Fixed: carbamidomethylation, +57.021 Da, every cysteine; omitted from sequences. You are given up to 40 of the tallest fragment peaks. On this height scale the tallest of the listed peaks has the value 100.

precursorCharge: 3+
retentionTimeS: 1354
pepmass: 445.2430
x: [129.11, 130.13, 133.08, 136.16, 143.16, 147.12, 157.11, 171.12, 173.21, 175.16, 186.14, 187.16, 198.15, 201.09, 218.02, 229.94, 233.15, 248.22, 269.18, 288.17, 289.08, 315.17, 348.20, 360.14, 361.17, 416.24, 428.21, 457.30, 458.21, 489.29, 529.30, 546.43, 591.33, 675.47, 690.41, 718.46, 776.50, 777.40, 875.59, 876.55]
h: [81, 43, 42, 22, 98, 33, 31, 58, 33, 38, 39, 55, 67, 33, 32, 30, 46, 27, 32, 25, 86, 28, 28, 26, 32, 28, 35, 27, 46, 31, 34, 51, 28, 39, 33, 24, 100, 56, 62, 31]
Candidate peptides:
1. VAGCAVTEGKLTK (near certain, 99%)
Theoretical neutral mass: 1332.7071 Da; Intensity explained: 43%; Cleavages seen: 9 of 12; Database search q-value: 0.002; Species: Chlamydomonas reinhardtii; Observed mass: 1332.707 Da; Residues the ladder does not order: V1-A2, G3-A5
Fragment ions: y(1) at 147.12, y(2) at 248.22, y(3) at 361.17, y(4) at 489.29, y(5) at 546.43, y(6) at 675.47, y(7) at 776.50, y(8) at 875.59, b(2) at 171.12, y(1)-H2O at 129.11, a(2) at 143.16, a(4) at 360.14, y(7) 13C at 777.40, y(8) 13C at 876.55

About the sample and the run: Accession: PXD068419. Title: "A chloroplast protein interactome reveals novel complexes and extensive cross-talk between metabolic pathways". The specimen is from Chlamydomonas reinhardtii. Sample conditions: material: cells; genotype: expressing Venus-3xFLAG-tagged chloroplast protein; treatment: anti-FLAG affinity purification; medium: TP medium, air bubbling, 150 umol photons m-2 s-1 light; extract: FLAG pull-down eluate, in-gel tryptic digest. Digestion protease: trypsin. Analysis was carried out on Orbitrap Fusion Lumos. Low-resolution MS/MS; allow 0.5 m/z on fragment masses.